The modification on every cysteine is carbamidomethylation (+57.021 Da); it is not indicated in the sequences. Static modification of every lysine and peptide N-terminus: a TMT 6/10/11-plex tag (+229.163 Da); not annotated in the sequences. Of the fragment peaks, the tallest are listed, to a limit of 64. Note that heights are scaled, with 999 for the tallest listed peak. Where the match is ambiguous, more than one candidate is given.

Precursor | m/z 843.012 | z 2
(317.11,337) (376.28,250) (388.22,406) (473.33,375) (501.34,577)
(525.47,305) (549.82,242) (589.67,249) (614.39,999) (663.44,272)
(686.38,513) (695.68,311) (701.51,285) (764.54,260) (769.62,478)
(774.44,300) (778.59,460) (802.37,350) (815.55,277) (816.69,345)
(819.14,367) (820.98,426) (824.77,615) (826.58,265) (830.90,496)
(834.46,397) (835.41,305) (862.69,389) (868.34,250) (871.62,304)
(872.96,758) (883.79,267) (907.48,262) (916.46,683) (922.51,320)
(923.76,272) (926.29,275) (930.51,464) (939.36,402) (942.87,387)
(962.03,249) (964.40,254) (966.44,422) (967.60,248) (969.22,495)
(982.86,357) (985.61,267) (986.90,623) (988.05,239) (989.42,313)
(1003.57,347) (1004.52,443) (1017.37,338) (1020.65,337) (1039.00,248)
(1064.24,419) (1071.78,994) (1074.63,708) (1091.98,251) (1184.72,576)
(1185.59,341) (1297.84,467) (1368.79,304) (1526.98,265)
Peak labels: {"769.62": "y7", "1071.78": "y10", "1184.72": "y11", "1297.84": "y12", "1368.79": "y13", "317.11": "b1", "388.22": "b2", "501.34": "b3", "614.39": "b4", "701.51": "b5", "815.55": "b6", "916.46": "b7", "376.28": "y7-H2O++", "473.33": "a3", "985.61": "a8", "1185.59": "y11 iso1"}
Peptide call: SAILSNTPSLLALR
P(correct): 99%
Could also be: none close
Elemental formula: C72[13C]4H134N19[15N]O22
Monoisotopic mass: 1684.0086 Da
Matched intensity: 30%
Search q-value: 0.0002
Taxon: Homo sapiens
Observed mass: 1684.009 Da

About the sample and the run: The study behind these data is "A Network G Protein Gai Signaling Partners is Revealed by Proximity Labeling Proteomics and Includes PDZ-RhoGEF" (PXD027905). The sample was taken from Homo sapiens. The protein sample was treated with trypsin for digestion. How were the spectra acquired? On Orbitrap Fusion, using CID. Fragments were measured at unit resolution, so match them within 0.5 m/z.